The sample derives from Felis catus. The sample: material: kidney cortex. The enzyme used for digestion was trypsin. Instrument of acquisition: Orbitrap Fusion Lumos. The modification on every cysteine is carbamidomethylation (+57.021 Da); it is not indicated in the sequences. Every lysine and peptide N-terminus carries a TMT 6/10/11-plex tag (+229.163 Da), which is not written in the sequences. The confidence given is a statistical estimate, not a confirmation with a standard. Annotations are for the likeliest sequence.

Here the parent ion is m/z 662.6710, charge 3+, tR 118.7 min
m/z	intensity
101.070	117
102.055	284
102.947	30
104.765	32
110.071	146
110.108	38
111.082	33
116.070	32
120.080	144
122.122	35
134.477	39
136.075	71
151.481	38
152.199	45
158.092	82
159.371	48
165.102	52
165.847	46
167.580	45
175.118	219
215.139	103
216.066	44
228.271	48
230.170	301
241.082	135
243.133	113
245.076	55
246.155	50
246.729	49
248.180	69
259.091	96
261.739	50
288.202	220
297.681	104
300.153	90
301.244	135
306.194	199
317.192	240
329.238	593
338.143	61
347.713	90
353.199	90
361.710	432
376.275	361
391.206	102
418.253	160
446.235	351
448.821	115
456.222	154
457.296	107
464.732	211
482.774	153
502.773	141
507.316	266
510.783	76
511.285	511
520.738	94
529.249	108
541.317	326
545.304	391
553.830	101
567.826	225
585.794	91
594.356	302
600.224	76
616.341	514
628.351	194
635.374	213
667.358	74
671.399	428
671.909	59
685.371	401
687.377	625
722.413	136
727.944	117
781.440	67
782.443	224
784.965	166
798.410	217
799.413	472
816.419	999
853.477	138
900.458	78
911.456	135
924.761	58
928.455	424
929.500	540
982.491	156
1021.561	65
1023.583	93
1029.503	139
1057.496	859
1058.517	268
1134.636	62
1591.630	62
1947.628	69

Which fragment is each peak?
102.055 immonium E, 158.092 y1-17, 175.118 y1, 215.139 internal-EI-28, 230.170 tag ion, 241.082 internal-EE-18, 243.133 internal-EI, 246.155 y2, 259.091 internal-EE, 300.153 internal-AVE, 301.244 a1, 317.192 y3, 329.238 b1, 446.235 y4, 541.317 b3, 545.304 y5, 600.224 internal-PDSGNE, 616.341 y6, 628.351 b4, 667.358 b5-18, 685.371 b5, 687.377 y7, 798.410 y8-18, 799.413 b6, 816.419 y8, 900.458 a7, 928.455 b7, 929.500 y9, 1029.503 a8, 1057.496 b8

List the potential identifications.
VPDSGNEEIEAAVEAAR - secure
Further peaks fit a co-eluting peptide: LNHQLEGLAFQMK, 3+, precursor 663.04. Ions: 376.275 y1, 457.296 b2, 507.316 y2, 594.356 b3, 635.374 y3, 722.413 b4, 782.443 y4, 853.477 y5, 1021.561 b7, 1023.583 y7